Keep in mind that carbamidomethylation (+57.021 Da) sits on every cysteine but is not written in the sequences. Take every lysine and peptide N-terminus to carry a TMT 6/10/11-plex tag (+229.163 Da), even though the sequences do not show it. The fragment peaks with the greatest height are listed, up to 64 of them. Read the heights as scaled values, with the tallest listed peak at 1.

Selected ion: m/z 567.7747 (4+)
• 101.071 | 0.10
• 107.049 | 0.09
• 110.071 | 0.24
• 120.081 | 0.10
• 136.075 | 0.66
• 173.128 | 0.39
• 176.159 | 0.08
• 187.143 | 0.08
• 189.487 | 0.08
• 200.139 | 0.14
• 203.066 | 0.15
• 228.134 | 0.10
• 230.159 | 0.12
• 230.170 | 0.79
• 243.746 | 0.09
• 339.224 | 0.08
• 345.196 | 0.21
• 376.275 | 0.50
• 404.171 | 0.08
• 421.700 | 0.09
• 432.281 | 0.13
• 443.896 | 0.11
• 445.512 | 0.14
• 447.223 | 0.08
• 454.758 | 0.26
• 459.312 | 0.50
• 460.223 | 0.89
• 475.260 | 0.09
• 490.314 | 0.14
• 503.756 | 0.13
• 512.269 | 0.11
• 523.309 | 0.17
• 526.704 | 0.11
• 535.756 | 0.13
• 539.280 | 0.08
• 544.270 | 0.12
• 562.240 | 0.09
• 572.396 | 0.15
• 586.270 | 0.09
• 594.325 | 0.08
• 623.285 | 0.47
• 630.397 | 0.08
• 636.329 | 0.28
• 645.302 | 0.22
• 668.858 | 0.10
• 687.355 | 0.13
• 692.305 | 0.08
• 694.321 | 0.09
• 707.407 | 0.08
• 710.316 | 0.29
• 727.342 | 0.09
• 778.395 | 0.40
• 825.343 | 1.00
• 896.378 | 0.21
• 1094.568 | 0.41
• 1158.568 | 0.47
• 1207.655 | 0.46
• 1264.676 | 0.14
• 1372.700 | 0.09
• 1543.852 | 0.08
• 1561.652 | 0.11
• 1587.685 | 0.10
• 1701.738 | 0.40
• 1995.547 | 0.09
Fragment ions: {"376.275": "y1", "523.309": "y2", "544.270": "y7(2+)", "1158.568": "y8", "636.329": "y9(2+)", "1372.700": "y10", "345.196": "b1", "460.223": "b2", "623.285": "b3", "710.316": "b4", "825.343": "b5", "896.378": "b6", "1561.652": "b12", "459.312": "y2-CH4SO", "572.396": "y3-CH4SO", "512.269": "y7-CH4SO(2+)", "535.756": "y7-NH3(2+)", "1094.568": "y8-CH4SO", "1207.655": "y9-CH4SO", "692.305": "b4-H2O", "200.139": "IN-CO internal", "203.066": "SD internal", "228.134": "IN internal", "136.075": "imm. Y", "230.170": "cleaved tag"}
Sequences that fit:
  DDYSDATLADINALM[Oxidation]K, carrying a calcium ion in place of two protons (+37.947 Da) at an undetermined site [high]
Neutral mass: 2267.070 Da

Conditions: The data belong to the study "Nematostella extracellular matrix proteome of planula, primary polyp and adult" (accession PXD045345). This one is from Nematostella vectensis. Experimental condition: material: decellularized mesoglea (extracellular matrix). Protease used: trypsin. The instrument in this experiment was Q Exactive.